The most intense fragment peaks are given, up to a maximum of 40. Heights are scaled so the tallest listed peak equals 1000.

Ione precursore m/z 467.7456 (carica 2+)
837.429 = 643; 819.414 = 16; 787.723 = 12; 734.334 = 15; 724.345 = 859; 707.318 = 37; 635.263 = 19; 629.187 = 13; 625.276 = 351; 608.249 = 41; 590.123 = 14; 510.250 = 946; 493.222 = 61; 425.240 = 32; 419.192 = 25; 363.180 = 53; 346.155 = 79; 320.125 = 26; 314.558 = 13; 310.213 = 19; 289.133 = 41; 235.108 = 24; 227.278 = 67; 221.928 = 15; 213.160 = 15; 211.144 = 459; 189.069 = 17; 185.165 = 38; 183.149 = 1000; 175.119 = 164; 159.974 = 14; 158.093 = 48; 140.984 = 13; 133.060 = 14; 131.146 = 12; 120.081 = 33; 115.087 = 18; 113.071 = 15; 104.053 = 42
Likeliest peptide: PLVDFGMR
P(correct): 0.99
Elemental formula: C42H67N11O11S | Error: +2.6 ppm | Share of listed intensity explained: 95% | Backbone bonds with an ion: 6 of 7 | Measured neutral mass: 933.477 Da | Residues the ladder does not order: G6-M7
Explained peaks:
| m/z | ion |
|---|---|
| 104.053 | imm(M) |
| 120.081 | imm(F) |
| 158.093 | y1-NH3 |
| 175.119 | y1 |
| 183.149 | a2 |
| 185.165 | internal LV-CO |
| 189.069 | internal GM |
| 211.144 | b2 |
| 213.160 | internal LV |
| 289.133 | y2-NH3 |
| 310.213 | b3 |
| 320.125 | internal DFG |
| 346.155 | y3-NH3 |
| 363.180 | y3 |
| 419.192 | internal VDFG |
| 425.240 | b4 |
| 493.222 | y4-NH3 |
| 510.250 | y4 |
| 608.249 | y5-NH3 |
| 625.276 | y5 |
| 707.318 | y6-NH3 |
| 724.345 | y6 |
| 819.414 | y7-H2O |
| 837.429 | y7 |

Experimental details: Proteolytic enzyme: trypsin. Fragmented by HCD.